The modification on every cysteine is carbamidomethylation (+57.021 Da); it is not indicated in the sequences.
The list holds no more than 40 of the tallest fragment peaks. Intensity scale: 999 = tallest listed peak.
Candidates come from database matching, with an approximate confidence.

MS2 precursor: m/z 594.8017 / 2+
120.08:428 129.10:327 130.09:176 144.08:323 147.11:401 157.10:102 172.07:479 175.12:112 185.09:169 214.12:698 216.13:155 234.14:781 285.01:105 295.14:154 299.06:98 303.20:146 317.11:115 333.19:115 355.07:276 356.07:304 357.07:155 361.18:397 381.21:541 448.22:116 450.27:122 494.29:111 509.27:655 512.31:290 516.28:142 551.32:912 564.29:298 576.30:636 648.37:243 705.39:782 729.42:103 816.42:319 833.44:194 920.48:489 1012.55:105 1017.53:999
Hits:
#1 [Carbamyl]-QPSQGPTFGVK: 99%
Modified residues: carbamylation on the N-terminus
Elemental formula: C52H81N15O17
Precursor error: -3.9 ppm
Bonds covered: 9 of 10
Protein: Monofunctional C1-tetrahydrofolate synthase, mitochondrial (MTHFD1L, Q6UB35)
Protein positions: 454-464
Observed mass: 1187.589 Da
Order not fixed by the main ion series: G9-V10
Peaks accounted for: {"immonium F": 120.08, "y(1)-H2O": 129.10, "y(1)-NH3": 130.09, "a(1)": 144.08, "y(1)": 147.11, "internal GV": 157.10, "b(1)": 172.07, "internal PS": 185.09, "y(3)": 303.20, "y(4)": 450.27, "y(10)²⁺": 509.27, "y(5)": 551.32, "y(6)": 648.37, "y(7)": 705.39, "y(8)-NH3": 816.42, "y(8)": 833.44, "y(9)": 920.48, "y(10)": 1017.53}

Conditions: The sample was sourced from Homo sapiens. Experimental condition: run type: fraction series; strain: HEK293; material: cells; dose: 1 mg peptide; fraction: 04. Peptides were produced with trypsin as the protease. The experiment used HCD for fragmentation.